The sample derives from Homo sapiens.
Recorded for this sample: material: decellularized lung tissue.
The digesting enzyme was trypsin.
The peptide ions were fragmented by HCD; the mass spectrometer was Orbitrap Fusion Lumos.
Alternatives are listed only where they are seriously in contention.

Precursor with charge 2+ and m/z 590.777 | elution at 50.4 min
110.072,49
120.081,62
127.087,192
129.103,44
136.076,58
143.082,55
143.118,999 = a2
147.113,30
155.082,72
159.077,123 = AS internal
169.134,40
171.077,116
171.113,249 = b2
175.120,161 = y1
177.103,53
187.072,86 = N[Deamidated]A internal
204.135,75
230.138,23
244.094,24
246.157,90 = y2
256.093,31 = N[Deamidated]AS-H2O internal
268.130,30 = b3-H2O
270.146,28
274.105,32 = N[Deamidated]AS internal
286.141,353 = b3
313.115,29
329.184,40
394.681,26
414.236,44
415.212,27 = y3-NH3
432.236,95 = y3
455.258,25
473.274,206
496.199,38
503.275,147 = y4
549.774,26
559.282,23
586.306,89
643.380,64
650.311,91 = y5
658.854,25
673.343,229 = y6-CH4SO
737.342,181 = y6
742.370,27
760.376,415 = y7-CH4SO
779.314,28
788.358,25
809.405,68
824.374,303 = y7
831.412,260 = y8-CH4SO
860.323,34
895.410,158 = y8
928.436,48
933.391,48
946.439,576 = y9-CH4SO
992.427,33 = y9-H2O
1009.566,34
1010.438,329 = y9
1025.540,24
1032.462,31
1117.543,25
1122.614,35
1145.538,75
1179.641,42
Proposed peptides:
- GIN[Deamidated]ASSM[Oxidation]AWAR	secure
PTMs: deamidation on N3 and oxidation on M7; Molecular formula: C49H77N15O17S; Calculated monoisotopic mass: 1179.5343 Da; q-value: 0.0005; Species: Homo sapiens; Precursor neutral mass: 1179.539 Da; Residues the ladder does not order: G1-I2